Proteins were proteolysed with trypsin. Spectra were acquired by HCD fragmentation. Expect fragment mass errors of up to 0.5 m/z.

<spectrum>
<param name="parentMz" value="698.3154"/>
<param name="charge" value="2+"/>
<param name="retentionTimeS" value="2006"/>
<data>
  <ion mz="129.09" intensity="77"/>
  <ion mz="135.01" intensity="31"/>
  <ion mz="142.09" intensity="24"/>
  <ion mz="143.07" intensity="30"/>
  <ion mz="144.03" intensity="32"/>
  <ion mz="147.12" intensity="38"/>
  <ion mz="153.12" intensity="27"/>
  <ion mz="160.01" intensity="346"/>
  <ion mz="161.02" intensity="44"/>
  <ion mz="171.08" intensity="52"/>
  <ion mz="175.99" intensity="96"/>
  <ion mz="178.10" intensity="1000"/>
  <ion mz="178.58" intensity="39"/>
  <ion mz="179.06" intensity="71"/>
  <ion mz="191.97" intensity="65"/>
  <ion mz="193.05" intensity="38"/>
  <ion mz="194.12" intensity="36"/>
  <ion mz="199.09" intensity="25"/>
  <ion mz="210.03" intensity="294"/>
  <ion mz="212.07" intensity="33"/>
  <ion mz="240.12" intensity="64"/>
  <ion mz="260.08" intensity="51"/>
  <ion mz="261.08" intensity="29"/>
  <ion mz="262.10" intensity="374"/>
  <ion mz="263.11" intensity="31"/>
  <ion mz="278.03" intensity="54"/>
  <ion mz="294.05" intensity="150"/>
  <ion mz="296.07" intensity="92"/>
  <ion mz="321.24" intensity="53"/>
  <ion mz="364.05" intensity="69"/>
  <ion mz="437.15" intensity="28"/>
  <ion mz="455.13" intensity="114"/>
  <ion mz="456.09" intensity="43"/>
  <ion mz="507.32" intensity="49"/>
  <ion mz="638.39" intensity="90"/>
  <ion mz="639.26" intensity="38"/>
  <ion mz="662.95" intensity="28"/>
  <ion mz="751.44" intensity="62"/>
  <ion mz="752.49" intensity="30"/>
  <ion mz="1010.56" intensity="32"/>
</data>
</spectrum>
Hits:
#1 EQQC(+57.02)VIMGESSK | 90%
Mods: carbamidomethylation on C4
Formula: C55H94N16O22S2
Monoisotopic mass: 1394.6170 Da
Measured neutral mass: 1394.616 Da
Stretches of unproven order: E1-Q3, C4-V5, G8-E9
Assignments:
147.12	y1
321.24	y3
507.32	y5
638.39	y6
751.44	y7
1010.56	y9
129.09	y1-H2O
240.12	b2-H2O
639.26	y6 isotope
752.49	y7 isotope